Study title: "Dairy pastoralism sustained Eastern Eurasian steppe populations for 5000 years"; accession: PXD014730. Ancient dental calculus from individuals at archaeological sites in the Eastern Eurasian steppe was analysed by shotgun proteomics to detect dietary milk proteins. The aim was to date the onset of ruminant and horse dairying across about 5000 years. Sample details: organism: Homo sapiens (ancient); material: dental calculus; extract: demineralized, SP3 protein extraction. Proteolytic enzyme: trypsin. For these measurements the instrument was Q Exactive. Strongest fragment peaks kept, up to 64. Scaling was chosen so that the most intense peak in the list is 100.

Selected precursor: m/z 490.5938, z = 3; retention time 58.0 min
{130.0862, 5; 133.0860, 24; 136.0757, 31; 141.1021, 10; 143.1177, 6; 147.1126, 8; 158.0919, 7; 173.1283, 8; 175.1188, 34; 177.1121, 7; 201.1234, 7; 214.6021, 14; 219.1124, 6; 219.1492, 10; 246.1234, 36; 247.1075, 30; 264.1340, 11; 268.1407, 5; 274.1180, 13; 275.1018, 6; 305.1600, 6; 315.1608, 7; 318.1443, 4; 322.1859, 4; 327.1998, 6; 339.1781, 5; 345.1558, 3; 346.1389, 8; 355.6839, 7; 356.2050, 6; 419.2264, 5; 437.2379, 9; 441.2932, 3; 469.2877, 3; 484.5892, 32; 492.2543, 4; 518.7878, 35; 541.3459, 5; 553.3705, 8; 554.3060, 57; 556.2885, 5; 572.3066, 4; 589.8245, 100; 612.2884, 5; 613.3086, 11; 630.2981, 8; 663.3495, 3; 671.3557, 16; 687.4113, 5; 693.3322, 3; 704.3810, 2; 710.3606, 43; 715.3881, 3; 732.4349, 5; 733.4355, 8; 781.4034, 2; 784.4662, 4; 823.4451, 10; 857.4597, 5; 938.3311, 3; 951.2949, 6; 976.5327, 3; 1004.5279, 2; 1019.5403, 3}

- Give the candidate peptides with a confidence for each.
  QYAAGRIPGSFFR (confidence 99%)

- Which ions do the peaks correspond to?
  * 589.8245 = y(11)(2+)
* 554.3060 = y(10)(2+)
* 710.3606 = y(6)
* 518.7878 = y(9)(2+)
* 175.1188 = y(1)
* 484.5892 = prec-18(3+)
* 136.0757 = imm. Y
* 671.3557 = y(12)(2+)
* 274.1180 = b(2)-18
* 264.1340 = a(2)
* 613.3086 = y(5)
* 823.4451 = y(7)
* 346.1389 = b(3)-17
* 630.2981 = b(6)-17
* 315.1608 = b(6)-18(2+)
* 158.0919 = y(1)-17
* 355.6839 = y(6)(2+)
* 275.1018 = b(2)-17
* 356.2050 = int(AAGR)
* 305.1600 = y(2)-17
* 556.2885 = y(4)
* 857.4597 = b(8)
* 322.1859 = y(2)
* 492.2543 = b(10)-18(2+)
* 345.1558 = b(3)-18
* 1019.5403 = y(9)-17
* 693.3322 = y(6)-17

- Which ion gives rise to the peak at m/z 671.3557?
  The annotation at m/z 671.3557 is y(12)(2+), which stands for the last 12 residues (YAAGRIPGSFFR), charge 2+.